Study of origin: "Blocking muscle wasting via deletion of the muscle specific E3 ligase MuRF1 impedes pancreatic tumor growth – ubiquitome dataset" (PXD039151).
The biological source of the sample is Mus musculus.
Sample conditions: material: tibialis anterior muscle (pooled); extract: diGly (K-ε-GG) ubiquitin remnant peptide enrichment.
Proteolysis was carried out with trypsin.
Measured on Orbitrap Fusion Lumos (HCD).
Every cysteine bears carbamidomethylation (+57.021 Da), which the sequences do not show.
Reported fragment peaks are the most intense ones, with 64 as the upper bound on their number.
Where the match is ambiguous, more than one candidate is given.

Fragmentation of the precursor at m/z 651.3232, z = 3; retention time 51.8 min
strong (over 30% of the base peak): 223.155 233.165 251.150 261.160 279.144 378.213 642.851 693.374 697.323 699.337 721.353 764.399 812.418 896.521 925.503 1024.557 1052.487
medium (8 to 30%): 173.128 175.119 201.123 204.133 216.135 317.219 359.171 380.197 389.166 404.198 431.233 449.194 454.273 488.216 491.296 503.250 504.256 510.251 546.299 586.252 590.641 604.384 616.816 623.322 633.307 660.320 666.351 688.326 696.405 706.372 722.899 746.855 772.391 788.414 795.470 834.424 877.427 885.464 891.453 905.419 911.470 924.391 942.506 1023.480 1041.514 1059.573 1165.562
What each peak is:
175.119: y1
546.299: y4
693.374: y5
764.399: y6
911.470: y7
660.320: b6
404.198: b7++
1041.514: y8-NH3
1023.480: b9-H2O
What it could be:
* SGQHHIFSFFAFKENR: probable
Modifications: none
Molecular formula: C91H126N26O23
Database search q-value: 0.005
From protein: Ankyrin-2 (Ank2, Q8C8R3)
Organism: Mus musculus
Observed mass: 1950.948 Da
Order not shown by the fragments: S1-I6, S8-F9, K13-N15